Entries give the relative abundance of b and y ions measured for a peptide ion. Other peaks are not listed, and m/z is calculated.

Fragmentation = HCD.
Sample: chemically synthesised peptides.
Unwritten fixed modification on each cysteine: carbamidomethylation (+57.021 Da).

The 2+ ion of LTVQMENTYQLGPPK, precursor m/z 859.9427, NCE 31
147.113 67 y1
215.139 467 b2
244.166 203 y2
341.218 999 y3
398.240 858 y4
442.266 146 b4
511.324 429 y5
573.307 141 b5
639.382 207 y6
802.446 254 y7
903.493 175 y8
1017.536 311 y9
1146.579 589 y10
1277.620 561 y11
1405.678 184 y12

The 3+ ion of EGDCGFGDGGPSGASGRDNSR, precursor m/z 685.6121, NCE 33
175.119 19 y1
187.071 11 b2
262.151 9 y2
302.098 23 b3
352.675 4 y6²⁺
376.194 93 y3
396.191 15 y7²⁺
431.710 13 y8²⁺
460.221 33 y9²⁺
462.129 9 b4
491.221 10 y4
503.737 9 y10²⁺
519.150 20 b5
552.263 97 y11²⁺
580.774 96 y12²⁺
609.284 903 y13²⁺
666.219 15 b6
666.798 198 y14²⁺
695.309 999 y15²⁺
768.843 339 y16²⁺
797.354 562 y17²⁺
877.369 106 y18²⁺
934.882 27 y19²⁺
963.393 21 y20²⁺

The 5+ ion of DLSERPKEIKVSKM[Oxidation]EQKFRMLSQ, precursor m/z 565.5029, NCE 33
147.076 999 y1
229.118 224 b2
234.108 127 y2
455.252 14 y7²⁺
478.246 20 b8²⁺
519.282 43 y8²⁺
543.281 55 y13³⁺
553.303 57 b14³⁺
598.835 50 b10²⁺
623.674 41 y15³⁺
648.370 83 b11²⁺
657.321 67 y10²⁺
691.886 46 b12²⁺
709.387 70 y17³⁺
721.368 49 y11²⁺
764.884 59 y12²⁺
814.418 97 y13²⁺
955.484 32 b8

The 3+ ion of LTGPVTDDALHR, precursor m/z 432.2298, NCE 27
156.593 15 y2²⁺
175.119 153 y1
213.135 22 y3²⁺
215.139 343 b2
248.653 38 y4²⁺
272.160 8 b3
306.167 55 y5²⁺
312.178 223 y2
363.680 45 y6²⁺
369.213 7 b4
414.204 316 y7²⁺
425.262 150 y3
463.738 155 y8²⁺
468.282 16 b5
496.299 204 y4
512.265 834 y9²⁺
540.775 999 y10²⁺
560.785 3 b11²⁺
591.299 399 y11²⁺
611.326 231 y5
684.356 4 b7
726.353 343 y6
799.383 9 b8
827.401 888 y7
870.420 6 b9
926.469 204 y8
1023.522 21 y9
1080.543 5 y10

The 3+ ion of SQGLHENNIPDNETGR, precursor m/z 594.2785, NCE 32
175.119 34 y1
216.098 60 b2
232.140 6 y2
273.119 6 b3
333.188 65 y3
394.680 203 y7²⁺
440.699 56 b8²⁺
451.222 6 y8²⁺
462.231 22 y4
497.241 17 b9²⁺
523.262 40 b5
576.274 209 y5
652.305 36 b6
691.301 108 y6
766.348 57 b7
783.369 19 y14²⁺
788.353 999 y7
847.398 7 y15²⁺
880.391 425 b8
993.475 57 b9
1129.523 5 y10

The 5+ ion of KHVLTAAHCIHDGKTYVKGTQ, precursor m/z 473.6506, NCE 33
147.076 999 y1
239.660 42 b4²⁺
248.124 95 y2
266.161 257 b2
290.184 34 b5²⁺
305.146 38 y3
325.703 29 b6²⁺
365.230 419 b3
423.561 23 b11³⁺
429.751 24 b8²⁺
433.241 304 y4
461.903 25 b12³⁺
478.314 82 b4
480.910 115 b13³⁺
491.272 128 y9²⁺
502.917 33 y13³⁺
509.766 65 b9²⁺
523.609 60 b14³⁺
532.309 259 y5
548.603 214 y14³⁺
548.785 100 y10²⁺
572.283 198 y15³⁺
595.962 177 y16³⁺
617.315 145 y11²⁺
629.644 152 y17³⁺
667.339 41 y18³⁺
673.857 42 y12²⁺
695.372 107 y6
753.872 110 y13²⁺
796.420 116 y7
822.402 46 y14²⁺
981.536 24 y9

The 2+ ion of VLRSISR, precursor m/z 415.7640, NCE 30
175.119 999 y1
213.160 248 b2
262.151 94 y2
309.688 168 y5²⁺
366.230 222 y6²⁺
369.261 182 b3
375.235 110 y3
456.293 122 b4
462.267 755 y4
569.377 255 b5
656.409 470 b6

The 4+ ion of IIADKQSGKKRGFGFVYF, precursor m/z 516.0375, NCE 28
166.086 999 y1
227.175 162 b2
298.213 18 b3
329.150 204 y2
413.239 13 b4
507.605 15 y13³⁺
535.322 14 b10²⁺
545.311 199 b15³⁺
578.333 927 b16³⁺
612.325 30 y16³⁺
632.688 467 b17³⁺
650.019 15 y17³⁺
760.904 18 y13²⁺
817.462 303 b15²⁺
866.996 683 b16²⁺